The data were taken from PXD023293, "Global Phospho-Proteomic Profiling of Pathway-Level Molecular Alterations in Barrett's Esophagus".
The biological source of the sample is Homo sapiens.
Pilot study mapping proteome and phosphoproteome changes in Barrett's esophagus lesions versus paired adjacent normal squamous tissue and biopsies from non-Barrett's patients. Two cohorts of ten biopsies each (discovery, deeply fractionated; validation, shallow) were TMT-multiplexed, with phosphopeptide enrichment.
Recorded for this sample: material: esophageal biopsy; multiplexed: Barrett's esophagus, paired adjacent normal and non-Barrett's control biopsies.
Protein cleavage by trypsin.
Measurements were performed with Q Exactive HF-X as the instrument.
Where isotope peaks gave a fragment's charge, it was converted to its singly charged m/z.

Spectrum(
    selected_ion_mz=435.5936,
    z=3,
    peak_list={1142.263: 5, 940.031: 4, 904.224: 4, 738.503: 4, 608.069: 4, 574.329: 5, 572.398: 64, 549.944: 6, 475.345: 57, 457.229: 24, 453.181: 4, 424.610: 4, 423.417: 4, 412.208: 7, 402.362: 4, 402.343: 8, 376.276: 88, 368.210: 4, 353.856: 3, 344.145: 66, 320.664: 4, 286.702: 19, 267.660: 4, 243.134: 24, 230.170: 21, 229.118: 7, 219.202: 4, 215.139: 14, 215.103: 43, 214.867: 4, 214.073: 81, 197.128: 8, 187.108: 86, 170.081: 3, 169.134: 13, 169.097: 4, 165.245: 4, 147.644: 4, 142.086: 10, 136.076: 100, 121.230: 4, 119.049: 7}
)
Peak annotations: 376.276 = y(1), 475.345 = y(2), 572.398 = y(3), 286.702 = y(3)²⁺, 215.103 = b(2), 344.145 = b(3), 457.229 = b(4), 187.108 = a(2), 169.134 = internal PV-CO, 197.128 = internal PV, 215.139 = internal EL-CO, 229.118 = internal VE, 243.134 = internal EL, 136.076 = imm Y, 230.170 = cleaved tag
Proposed sequence: DVELLYPVK(tmt), 99%
Molecular formula: C59[13C]4H102N11[15N]O17; Precursor mass error: -0.1 ppm; Explained intensity: 76%; Cleavages seen: 6 of 8; Protein: Epoxide hydrolase 1 (EPHX1, P07099); Protein positions: 278-286; Species: Homo sapiens; Residues whose order the peaks leave open: D1-V2, L5-Y6